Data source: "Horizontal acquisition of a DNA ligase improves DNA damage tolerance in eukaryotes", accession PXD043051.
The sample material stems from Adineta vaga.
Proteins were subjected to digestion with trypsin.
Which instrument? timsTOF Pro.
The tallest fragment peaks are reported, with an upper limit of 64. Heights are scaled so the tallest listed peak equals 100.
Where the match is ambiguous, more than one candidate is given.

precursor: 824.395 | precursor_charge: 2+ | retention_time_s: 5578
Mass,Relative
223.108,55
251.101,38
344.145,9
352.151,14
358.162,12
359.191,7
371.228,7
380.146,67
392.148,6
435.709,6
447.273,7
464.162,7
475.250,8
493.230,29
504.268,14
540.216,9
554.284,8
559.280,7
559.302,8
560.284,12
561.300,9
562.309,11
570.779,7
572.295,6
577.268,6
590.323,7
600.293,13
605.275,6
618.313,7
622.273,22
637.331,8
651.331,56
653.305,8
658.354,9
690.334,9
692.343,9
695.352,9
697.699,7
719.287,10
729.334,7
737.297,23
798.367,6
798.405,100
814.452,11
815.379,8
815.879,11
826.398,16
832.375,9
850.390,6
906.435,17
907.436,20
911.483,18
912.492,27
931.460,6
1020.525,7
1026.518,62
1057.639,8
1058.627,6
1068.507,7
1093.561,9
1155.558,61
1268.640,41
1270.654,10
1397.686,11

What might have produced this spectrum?
  SYELEQ[Deamidated]VFFDELK - very high

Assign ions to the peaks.
223.108	a2
251.101	b2
352.151	a3
358.162	internal EQ[Deamidated]V
371.228	y3-H2O
380.146	b3
392.148	internal FDE
493.230	b4
504.268	y4
622.273	b5
651.331	y5
798.405	y6
815.879	p-NH3(2+)
832.375	b7-H2O
850.390	b7
1026.518	y8
1155.558	y9
1268.640	y10
1397.686	y11